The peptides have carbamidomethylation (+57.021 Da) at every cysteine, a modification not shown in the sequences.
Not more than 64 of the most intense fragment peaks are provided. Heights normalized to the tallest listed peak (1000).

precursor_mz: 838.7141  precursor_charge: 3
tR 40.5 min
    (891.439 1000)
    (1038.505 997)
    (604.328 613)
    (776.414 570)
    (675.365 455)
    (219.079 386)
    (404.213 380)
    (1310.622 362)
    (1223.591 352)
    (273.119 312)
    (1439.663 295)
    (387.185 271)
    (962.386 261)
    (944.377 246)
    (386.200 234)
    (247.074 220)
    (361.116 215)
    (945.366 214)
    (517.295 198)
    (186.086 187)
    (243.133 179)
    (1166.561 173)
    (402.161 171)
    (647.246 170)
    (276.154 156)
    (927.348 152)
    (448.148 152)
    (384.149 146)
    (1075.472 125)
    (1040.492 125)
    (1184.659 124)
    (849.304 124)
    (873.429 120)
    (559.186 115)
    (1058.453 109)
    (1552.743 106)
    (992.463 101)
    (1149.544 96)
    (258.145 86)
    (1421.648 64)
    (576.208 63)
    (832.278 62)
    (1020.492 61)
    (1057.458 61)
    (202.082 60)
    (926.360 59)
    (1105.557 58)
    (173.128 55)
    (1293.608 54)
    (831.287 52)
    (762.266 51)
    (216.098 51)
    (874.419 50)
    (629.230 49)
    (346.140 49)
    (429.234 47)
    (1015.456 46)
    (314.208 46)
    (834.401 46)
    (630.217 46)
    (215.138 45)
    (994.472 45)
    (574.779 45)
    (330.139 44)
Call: DMNSQADSLIESGQFDTASIQEK (very strong)
Modified residues: none
Theoretical neutral mass: 2513.1228 Da
Precursor mass error: -0.9 ppm
Share of listed intensity explained: 91%
Backbone bonds with an ion: 20 of 22
From protein: Spectrin alpha chain (NEZAVI_LOCUS11186, A0A9P0HHY6)
Observed mass: 2513.120 Da
Residues the ladder does not order: D1-M2, E22-K23
Peak annotations:
    (891.439 1000) y8
    (1038.505 997) y9
    (604.328 613) y5
    (776.414 570) y7
    (675.365 455) y6
    (219.079 386) a2
    (404.213 380) y3
    (1310.622 362) y12
    (1223.591 352) y11
    (273.119 312) internal-SGQ
    (1439.663 295) y13
    (387.185 271) y3-NH3
    (962.386 261) b9
    (944.377 246) b9-H2O
    (386.200 234) y3-H2O
    (247.074 220) b2
    (361.116 215) b3
    (945.366 214) b9-NH3
    (517.295 198) y4
    (186.086 187) internal-GQ
    (243.133 179) internal-IE
    (1166.561 173) y10
    (402.161 171) internal-SQAD
    (647.246 170) b6
    (276.154 156) y2
    (927.348 152) unknown
    (448.148 152) b4
    (384.149 146) unknown
    (1075.472 125) b10
    (1040.492 125) unknown
    (1184.659 124) unknown
    (849.304 124) b8
    (873.429 120) y8-H2O
    (559.186 115) b5-NH3
    (1058.453 109) b10-NH3
    (1552.743 106) y14
    (992.463 101) unknown
    (1149.544 96) y10-NH3
    (258.145 86) y2-H2O
    (1421.648 64) y13-H2O
    (576.208 63) b5
    (832.278 62) b8-NH3
    (1020.492 61) y9-H2O
    (1057.458 61) b10-H2O
    (202.082 60) internal-NS
    (926.360 59) unknown
    (1105.557 58) unknown
    (173.128 55) unknown
    (1293.608 54) unknown
    (831.287 52) b8-H2O
    (762.266 51) b7
    (216.098 51) internal-SQ
    (874.419 50) y8-NH3
    (629.230 49) b6-H2O
    (346.140 49) unknown
    (429.234 47) internal-DSLI
    (1015.456 46) unknown
    (314.208 46) internal-SLI
    (834.401 46) unknown
    (630.217 46) b6-NH3
    (215.138 45) internal-IE-CO
    (994.472 45) unknown
    (574.779 45) y10-H2O²⁺
    (330.139 44) internal-NSQ

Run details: Species: Nezara viridula. Conditions of this sample: material: salivary glands; sex and stage: mature female; extract: soluble protein extract, trypsin digest. Digestion was done with trypsin. Data were collected on Q Exactive Plus.